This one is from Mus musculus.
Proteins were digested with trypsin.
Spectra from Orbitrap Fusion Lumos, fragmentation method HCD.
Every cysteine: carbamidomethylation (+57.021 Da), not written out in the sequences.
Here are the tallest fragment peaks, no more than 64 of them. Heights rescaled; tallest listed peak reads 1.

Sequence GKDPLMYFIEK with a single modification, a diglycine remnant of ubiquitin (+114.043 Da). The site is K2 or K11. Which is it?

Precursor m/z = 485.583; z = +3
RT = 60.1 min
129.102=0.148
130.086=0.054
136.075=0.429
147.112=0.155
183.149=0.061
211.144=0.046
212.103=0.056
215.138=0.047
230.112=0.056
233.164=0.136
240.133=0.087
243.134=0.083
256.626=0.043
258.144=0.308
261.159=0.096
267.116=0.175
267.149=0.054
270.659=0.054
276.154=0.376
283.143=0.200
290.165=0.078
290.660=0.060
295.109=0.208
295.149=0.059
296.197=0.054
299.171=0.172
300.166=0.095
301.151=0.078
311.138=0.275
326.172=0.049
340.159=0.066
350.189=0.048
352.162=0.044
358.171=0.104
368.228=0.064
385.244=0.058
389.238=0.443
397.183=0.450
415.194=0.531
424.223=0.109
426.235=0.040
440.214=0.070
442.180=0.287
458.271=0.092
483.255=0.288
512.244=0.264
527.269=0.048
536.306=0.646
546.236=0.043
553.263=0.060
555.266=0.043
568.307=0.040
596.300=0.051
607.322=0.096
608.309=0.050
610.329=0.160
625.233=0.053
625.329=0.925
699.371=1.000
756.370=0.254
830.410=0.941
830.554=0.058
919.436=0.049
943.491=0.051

The peptide is GK[GG]DPLMYFIEK, with the modification on K2. Agreement with y4 at 536.306, b5 at 625.329 and y6 at 830.410 is found for K2 but not for K11.

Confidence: very high
What each peak is:
- y1, 147.112
- y2, 276.154
- y3, 389.238
- y4, 536.306
- y5, 699.371
- y5++, 350.189
- y6, 830.410
- y7, 943.491
- b2, 300.166
- b3, 415.194
- b4, 512.244
- b4++, 256.626
- b5, 625.329
- b6, 756.370
- b7, 919.436
- y1-H2O, 129.102
- y1-NH3, 130.086
- y2-H2O, 258.144
- b2-NH3, 283.143
- b3-H2O, 397.183
- b5-H2O, 607.322
- b5-NH3, 608.309
- int PL-CO, 183.149
- int PL, 211.144
- int IE-CO, 215.138
- int FI-CO, 233.164
- int IE, 243.134
- int FI, 261.159
- int MY-CO, 267.116
- int MY, 295.109
- int YF, 311.138
- int DPL, 326.172
- int K[GG]D, 358.171
- int YFI, 424.223
- int MYF, 442.180
- int YFIE, 553.263
- int LMYF, 555.266
- int K[GG]DPL, 568.307
- imm Y, 136.075